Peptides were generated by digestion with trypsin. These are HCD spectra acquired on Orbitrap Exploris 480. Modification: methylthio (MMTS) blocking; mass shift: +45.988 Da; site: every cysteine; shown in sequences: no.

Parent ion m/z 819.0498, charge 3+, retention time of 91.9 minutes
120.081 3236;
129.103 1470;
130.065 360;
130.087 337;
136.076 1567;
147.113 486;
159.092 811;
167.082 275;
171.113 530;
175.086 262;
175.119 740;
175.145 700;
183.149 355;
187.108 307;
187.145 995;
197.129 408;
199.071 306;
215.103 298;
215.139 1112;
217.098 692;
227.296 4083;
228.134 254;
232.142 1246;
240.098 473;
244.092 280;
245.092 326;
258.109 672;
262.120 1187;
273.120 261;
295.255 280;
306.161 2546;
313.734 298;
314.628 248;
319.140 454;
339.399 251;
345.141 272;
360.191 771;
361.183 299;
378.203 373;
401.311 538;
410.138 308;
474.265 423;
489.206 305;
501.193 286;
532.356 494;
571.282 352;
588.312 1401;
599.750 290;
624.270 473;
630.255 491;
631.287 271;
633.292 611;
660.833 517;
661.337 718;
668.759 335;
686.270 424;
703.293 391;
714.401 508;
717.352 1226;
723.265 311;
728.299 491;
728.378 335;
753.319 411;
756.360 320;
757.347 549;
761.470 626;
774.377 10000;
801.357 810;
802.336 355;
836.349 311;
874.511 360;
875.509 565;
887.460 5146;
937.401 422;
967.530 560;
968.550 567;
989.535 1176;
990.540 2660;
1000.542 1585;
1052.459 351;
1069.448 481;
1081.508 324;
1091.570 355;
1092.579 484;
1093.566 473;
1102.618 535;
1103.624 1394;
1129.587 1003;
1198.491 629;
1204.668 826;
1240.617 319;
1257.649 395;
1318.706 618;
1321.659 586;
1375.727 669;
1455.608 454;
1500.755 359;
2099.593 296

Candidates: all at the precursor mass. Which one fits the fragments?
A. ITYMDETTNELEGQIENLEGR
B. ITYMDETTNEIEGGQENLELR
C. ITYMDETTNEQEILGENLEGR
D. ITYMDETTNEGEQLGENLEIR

Which one? C, ITYMDETTNEQEILGENLEGR.

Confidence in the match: 0.99
Assigned peaks: Y immonium 136.08 | internal LG 171.11 | y1 175.12 | a2 187.15 | b2-H2O 197.13 | b2 215.14 | internal NL 228.13 | y2 232.14 | internal EQ-H2O 240.10 | internal NE 244.09 | internal EQ 258.11 | internal TNE 345.14 | b3-H2O 360.19 | y3 361.18 | b3 378.20 | internal YMD 410.14 | y4 474.27 | internal NEQE 501.19 | y5-NH3 571.28 | y5 588.31 | b5 624.27 | y6 717.35 | b6 753.32 | y7-H2O 756.36 | y7-NH3 757.35 | y7 774.38 | b7-H2O 836.35 | y8 887.46 | b8-H2O 937.40 | y9 1000.54 | b9 1069.45 | y10 1129.59 | b10 1198.49 | y11-NH3 1240.62 | y11 1257.65 | b12 1455.61 | y13 1500.76